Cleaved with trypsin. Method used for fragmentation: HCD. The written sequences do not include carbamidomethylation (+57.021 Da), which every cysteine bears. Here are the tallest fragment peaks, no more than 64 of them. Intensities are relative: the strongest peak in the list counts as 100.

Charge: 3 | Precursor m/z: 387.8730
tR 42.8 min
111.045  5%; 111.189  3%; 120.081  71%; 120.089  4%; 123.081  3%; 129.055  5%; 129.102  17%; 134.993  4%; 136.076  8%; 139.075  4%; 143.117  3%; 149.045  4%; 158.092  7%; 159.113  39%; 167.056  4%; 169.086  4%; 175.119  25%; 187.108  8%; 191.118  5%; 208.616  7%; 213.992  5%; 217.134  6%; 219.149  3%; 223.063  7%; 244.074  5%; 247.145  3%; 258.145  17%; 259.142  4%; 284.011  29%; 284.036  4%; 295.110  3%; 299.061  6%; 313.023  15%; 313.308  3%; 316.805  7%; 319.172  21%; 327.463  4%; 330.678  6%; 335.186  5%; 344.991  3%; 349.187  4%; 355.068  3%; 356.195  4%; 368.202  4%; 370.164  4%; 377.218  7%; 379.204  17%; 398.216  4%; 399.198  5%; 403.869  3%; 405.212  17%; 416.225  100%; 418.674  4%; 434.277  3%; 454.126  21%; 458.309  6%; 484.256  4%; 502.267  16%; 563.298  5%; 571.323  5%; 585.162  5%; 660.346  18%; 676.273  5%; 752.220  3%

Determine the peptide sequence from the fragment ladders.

Precursor record: m/z 387.8730 | charge 3+ | neutral mass 1160.597 Da.

Beginning at water plus a proton (19.018), read the y ions from the C-terminus:
y1 175.119: +156.101 = R
y3 319.172: +144.053 = a mass that would fit G + S
y4 416.225: +97.053 = P
y5 563.298: +147.073 = F
y6 660.346: +97.048 = P
Taking the last y ion from MH+ leaves 501.26 = a gap, left open

b series from the N-terminal end, starting value H+ (1.007):
b2 187.108: +186.101 = a mass that would fit S + V
b3 258.145: +71.037 = A
b4 405.212: +147.067 = F
b5 502.267: +97.055 = P

Result: [186.101 Da]AFPPFP[144.053 Da]R, incomplete where a mass is shown.

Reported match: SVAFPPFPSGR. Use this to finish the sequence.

SV weighs 186.100, for the gap of 186.101.
SG weighs 144.053, for the gap of 144.053.
The peptide's calculated mass is 1160.598 Da.

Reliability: confident, 99%
Ions assigned:
Imm-F: 120.081
y1-NH3: 158.092
a2: 159.113
y1: 175.119
b2: 187.108
y4(2+): 208.616
b3: 258.145
y3: 319.172
y6(2+): 330.678
a4: 377.218
y7(2+): 379.204
y4-H2O: 398.216
y4-NH3: 399.198
b4: 405.212
y4: 416.225
b5-H2O: 484.256
b5: 502.267
y5: 563.298
y6: 660.346